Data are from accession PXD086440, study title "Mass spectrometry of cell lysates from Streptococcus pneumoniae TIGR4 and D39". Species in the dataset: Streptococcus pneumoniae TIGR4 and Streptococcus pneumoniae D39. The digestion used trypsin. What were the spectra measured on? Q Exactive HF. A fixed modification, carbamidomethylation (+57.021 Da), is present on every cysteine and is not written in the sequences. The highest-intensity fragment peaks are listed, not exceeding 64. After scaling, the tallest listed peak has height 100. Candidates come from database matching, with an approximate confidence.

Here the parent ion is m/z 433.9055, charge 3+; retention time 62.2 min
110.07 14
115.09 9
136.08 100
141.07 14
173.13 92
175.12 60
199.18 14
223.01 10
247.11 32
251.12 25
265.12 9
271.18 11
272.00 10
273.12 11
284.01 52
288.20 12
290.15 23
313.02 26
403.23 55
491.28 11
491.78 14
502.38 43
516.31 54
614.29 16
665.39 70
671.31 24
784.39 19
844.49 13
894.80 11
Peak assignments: 175.12 [y1+ +R] | 290.15 [y2+ +D] | 403.23 [y3+ +I] | 516.31 [y4+ +L] | 614.29 [b5+] | 671.31 [b6+ +G] | 784.39 [b7+ +L] | 273.12 [y2-NH3+]
Peptide matches:
1) NDRIDGLLIDR (prob. 0.99)
Elemental formula: C54H94N18O19
Calculated mass: 1298.6943 Da
Precursor error: +0.3 ppm
Share of listed intensity explained: 31%
Backbone bonds with an ion: 6 of 10
Species: Streptococcus pneumoniae